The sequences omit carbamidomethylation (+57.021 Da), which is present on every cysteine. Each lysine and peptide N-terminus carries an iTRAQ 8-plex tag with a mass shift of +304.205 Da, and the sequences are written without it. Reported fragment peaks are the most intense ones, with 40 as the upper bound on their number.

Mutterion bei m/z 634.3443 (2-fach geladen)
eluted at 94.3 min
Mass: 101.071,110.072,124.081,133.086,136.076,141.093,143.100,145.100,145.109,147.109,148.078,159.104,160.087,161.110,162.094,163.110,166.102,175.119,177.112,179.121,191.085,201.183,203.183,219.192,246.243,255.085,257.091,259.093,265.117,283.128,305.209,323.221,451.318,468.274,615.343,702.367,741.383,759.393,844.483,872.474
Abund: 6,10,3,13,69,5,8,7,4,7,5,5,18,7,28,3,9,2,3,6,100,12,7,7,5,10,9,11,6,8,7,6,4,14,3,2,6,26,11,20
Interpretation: YFSGLIYT
Conf.: secure
Modified residues: only the fixed ones; Molecular formula: C55[13C]7H90N11[15N]O16; Calculated mass: 1266.6803 Da; Mass error: -4.9 ppm; Share of listed intensity explained: 35%; Bonds covered: 6 of 7; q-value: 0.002; Protein's organism: Homo sapiens; Neutral mass: 1266.674 Da; Residues whose order the peaks leave open: Y7-T8
Explained peaks:
283.128	y2
468.274	b1
615.343	b2
702.367	b3
759.393	b4
872.474	b5
265.117	y2-H2O
741.383	b4-H2O
844.483	a5
136.076	immonium Y
305.209	tag ion

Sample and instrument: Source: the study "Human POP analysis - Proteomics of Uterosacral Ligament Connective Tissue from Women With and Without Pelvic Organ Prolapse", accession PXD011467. The biological material was derived from Homo sapiens. Sample conditions: material: uterosacral ligament connective tissue. Cleavage enzyme: trypsin. Measured on Q Exactive.